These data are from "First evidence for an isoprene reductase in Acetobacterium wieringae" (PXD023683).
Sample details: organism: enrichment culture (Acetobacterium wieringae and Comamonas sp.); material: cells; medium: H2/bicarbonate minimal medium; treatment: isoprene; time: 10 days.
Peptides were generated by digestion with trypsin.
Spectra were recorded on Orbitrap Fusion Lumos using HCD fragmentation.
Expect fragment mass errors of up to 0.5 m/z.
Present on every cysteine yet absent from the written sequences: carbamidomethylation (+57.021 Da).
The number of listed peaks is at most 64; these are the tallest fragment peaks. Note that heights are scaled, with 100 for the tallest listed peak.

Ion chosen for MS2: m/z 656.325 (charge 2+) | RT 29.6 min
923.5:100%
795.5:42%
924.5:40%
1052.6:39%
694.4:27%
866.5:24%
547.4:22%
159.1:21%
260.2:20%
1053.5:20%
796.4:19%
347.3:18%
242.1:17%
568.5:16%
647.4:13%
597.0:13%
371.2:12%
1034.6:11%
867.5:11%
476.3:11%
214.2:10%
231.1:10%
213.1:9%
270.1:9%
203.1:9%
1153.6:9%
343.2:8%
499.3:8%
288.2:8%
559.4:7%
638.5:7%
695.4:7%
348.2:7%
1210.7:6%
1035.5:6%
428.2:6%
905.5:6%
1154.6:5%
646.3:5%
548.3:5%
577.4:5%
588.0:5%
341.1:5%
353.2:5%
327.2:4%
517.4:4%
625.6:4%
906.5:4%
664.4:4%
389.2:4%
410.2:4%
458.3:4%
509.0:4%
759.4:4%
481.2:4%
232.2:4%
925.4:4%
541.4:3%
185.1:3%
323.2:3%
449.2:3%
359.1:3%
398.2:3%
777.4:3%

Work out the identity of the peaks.
159.1 [b2], 242.1 [b3-18], 260.2 [b3 or y2], 347.3 [y3], 371.2 [b4-18], 389.2 [b4], 398.2 [y7^2], 428.2 [b5-18], 458.3 [y4-18], 476.3 [y4], 499.3 [b6-18], 517.4 [b6], 547.4 [y5], 548.3 [y5 iso1], 568.5 [y11-18^2], 577.4 [y11^2], 597.0 [y12-18^2], 647.4 [precursor-18^2], 694.4 [y6], 695.4 [y6 iso1], 777.4 [y7-18], 795.5 [y7], 796.4 [y7 iso1], 866.5 [y8], 867.5 [y8 iso1], 905.5 [y9-18], 923.5 [y9], 924.5 [y9 iso1], 1034.6 [y10-18 or b11-18], 1052.6 [y10], 1053.5 [y10 iso1], 1153.6 [y11], 1154.6 [y11 iso1], 1210.7 [y12]

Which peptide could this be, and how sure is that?
TGTEGATFAESIK, very high, 99%

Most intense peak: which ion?
m/z 923.5 is labelled y9, which refers to the last 9 residues (GATFAESIK), charge 1+.

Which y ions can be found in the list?
y3, y4, y5, y6, y7, y8, y9, y10, y11 and y12.

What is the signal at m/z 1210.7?
The peak at m/z 1210.7 is y12: the last 12 residues (GTEGATFAESIK), charge 1+.

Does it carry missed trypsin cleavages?
No, none.